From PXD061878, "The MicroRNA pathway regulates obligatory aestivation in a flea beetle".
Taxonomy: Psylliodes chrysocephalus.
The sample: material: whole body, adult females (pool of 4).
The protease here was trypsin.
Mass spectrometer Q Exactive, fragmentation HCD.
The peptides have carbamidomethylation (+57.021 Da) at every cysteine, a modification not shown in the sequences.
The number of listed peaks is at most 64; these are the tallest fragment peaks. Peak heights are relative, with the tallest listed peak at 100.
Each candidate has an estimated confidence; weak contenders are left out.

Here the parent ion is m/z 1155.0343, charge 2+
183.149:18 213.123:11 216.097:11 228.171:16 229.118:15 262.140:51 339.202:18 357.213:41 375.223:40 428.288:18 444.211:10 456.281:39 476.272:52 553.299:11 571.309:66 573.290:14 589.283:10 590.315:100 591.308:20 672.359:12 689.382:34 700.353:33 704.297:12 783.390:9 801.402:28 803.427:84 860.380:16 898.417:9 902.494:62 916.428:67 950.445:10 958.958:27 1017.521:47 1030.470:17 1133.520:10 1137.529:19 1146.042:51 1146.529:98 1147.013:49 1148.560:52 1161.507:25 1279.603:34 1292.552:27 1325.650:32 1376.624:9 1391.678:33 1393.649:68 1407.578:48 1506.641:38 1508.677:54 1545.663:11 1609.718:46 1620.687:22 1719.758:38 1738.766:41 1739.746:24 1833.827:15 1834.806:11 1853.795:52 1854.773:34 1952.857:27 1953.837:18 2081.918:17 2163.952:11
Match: KVEVDETN(+0.98)NMMDVNVNTLDK
Certainty: firm, 99%
Other candidates: none close
Mods: deamidation on N8; Calculated monoisotopic mass: 2308.0563 Da; Mass error: -1.0 ppm; Intensity explained: 83%; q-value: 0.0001; Protein: Uncharacterized protein (PSYICH_LOCUS1754, A0A9P0CJC7); Taxon: Psylliodes chrysocephalus; Measured neutral mass: 2308.054 Da
Peak assignments:
- y2, 262.14
- y3, 375.22
- y4, 476.27
- y5, 590.32
- y6, 689.38
- y7, 803.43
- y8, 902.49
- y9, 1017.52
- y10, 1148.56
- y11, 1279.60
- y12, 1393.65
- y13, 1508.68
- y14, 1609.72
- y15, 1738.77
- y16, 1853.80
- y17, 1952.86
- y18, 2081.92
- b2, 228.17
- b3, 357.21
- b4, 456.28
- b5, 571.31
- b6, 700.35
- b7, 801.40
- b8, 916.43
- b9, 1030.47
- b10, 1161.51
- b11, 1292.55
- b12, 1407.58
- b12^2, 704.30
- b13, 1506.64
- b14, 1620.69
- b15, 1719.76
- b15^2, 860.38
- y5-NH3, 573.29
- y6-NH3, 672.36
- y12-NH3, 1376.62
- y19-NH3, 2163.95
- b3-H2O, 339.20
- b5-H2O, 553.30
- b7-H2O, 783.39
- b8-H2O, 898.42
- a4, 428.29
- a10, 1133.52
- precursor-H2O^2, 1146.04
- precursor-NH3^2, 1146.53
- int NT, 216.10
- int VE, 229.12
- int NTLD, 444.21